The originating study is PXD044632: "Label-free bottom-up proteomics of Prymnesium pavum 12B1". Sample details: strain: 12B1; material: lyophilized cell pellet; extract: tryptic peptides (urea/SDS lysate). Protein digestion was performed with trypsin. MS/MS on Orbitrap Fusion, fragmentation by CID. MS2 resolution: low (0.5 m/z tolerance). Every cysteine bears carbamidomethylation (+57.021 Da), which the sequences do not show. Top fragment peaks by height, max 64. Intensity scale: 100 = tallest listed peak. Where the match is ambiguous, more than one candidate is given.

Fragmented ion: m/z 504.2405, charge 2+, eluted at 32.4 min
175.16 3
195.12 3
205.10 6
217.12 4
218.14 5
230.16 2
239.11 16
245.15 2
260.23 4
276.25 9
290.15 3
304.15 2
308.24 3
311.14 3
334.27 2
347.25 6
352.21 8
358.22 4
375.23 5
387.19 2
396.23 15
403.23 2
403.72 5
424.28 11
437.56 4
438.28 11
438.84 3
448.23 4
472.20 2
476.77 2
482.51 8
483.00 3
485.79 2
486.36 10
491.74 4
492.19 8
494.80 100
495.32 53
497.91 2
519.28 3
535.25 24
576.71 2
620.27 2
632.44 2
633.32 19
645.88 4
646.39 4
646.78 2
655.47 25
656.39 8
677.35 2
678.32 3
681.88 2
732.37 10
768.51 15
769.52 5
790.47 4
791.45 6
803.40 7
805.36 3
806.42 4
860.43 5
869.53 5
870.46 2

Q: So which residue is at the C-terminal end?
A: K, that is, lysine.

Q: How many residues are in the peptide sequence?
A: The peptide has 10 residues.

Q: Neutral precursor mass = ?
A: Mass (neutral) 1006.466 Da, computed as (m/z − 1.00728) × 2.

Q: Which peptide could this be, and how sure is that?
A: FGAVNADDAK (confidence 99%)

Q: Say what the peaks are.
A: y2+ +AK = 218.14, y4+ +DD = 448.23, y5+ +A = 519.28, y6+ +N = 633.32, y7+ +V = 732.37, y8+ +A = 803.40, y9+ +G = 860.43, b2+ +FG = 205.10, b3+ +A = 276.25, b4+ +V = 375.23, b8+ = 790.47, b5-NH3+ = 472.20, a4+ = 347.25, prec-H2O++ = 494.80

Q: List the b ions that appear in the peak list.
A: b2, b3, b4 and b8.

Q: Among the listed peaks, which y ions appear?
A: y2, y4, y5, y6, y7, y8 and y9.

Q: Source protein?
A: Thioredoxin domain-containing protein (AB1Y20_009091, A0AB34K0E3), residues 86 to 95.